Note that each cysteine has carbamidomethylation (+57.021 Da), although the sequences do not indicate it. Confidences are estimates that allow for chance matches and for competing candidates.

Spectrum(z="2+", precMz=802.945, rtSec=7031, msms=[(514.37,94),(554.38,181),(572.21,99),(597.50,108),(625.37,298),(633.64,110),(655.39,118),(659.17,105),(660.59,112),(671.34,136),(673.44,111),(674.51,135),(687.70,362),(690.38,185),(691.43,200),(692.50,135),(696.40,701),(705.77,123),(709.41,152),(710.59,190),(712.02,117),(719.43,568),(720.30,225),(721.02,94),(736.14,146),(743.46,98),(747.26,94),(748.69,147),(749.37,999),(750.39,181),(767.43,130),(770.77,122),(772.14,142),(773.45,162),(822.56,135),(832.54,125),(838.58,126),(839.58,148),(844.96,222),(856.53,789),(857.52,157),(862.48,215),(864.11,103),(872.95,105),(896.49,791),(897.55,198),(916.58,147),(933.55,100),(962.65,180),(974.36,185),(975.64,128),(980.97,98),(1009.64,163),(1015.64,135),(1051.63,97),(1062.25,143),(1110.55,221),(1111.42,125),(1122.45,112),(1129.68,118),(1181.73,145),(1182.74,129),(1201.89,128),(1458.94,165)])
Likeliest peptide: VNPIATILSAAM(+15.99)M(+15.99)LK (99%)
Mods: oxidation on M12 and oxidation on M13; Molecular formula: C70H125N17O21S2; Monoisotopic mass: 1603.8677 Da; Matched intensity: 34%; Bond coverage: 9 of 14; Residues whose order the peaks leave open: V1-I4, M12-L14
Ion assignments:
554.38 → y4
625.37 → y5
696.40 → y6
896.49 → y8
1009.64 → y9
1110.55 → y10
1181.73 → y11
709.41 → b7
822.56 → b8
1051.63 → b11
1458.94 → b14
687.70 → y13-H2O^2
691.43 → b7-H2O
962.65 → b10-H2O
897.55 → y8+i
1111.42 → y10+i
1182.74 → y11+i

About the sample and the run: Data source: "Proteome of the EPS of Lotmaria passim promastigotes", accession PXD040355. Conditions of this sample: organism: Lotmaria passim; material: extracellular polymeric substances with extracellular vesicles from promastigotes; time: late-log phase; extract: 100,000 x g ultracentrifugation pellet, in-gel trypsin digest. The protease here was trypsin. Mass spectrometer: LTQ Orbitrap Velos. Fragmentation method: CID. The fragment scans are low resolution (about ±0.5 m/z).